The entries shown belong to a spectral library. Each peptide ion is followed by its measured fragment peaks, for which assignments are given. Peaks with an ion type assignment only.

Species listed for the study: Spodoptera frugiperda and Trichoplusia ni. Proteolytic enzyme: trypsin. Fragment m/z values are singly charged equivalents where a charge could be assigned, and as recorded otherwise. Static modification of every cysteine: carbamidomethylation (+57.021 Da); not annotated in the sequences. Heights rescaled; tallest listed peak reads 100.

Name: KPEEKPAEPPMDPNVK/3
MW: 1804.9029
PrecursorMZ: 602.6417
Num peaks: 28
129.102 66 y1-H2O+
130.086 17 y1-NH3+
147.113 26 y1+
169.097 13 b3-H2O++
195.113 8 PP internal
199.108 8 PE-CO internal
212.103 34 PN internal
226.155 14 b2+
227.103 16 PE internal
240.134 16 EK-H2O internal
246.181 14 y2+
258.145 9 EK internal
298.139 16 PAE internal
311.172 20 PNV internal
337.186 12 b3-H2O+
344.127 18 PMD internal
356.145 19 PEE internal
441.180 56 PPMD internal
457.277 100 y4+
484.241 20 b4+
612.337 11 b5+
703.346 10 y6+
709.387 10 b6+
800.397 73 y7+
897.450 97 y8+
909.468 24 b8+
1006.522 9 b9+
1349.640 13 b12+
Estimated confidence: high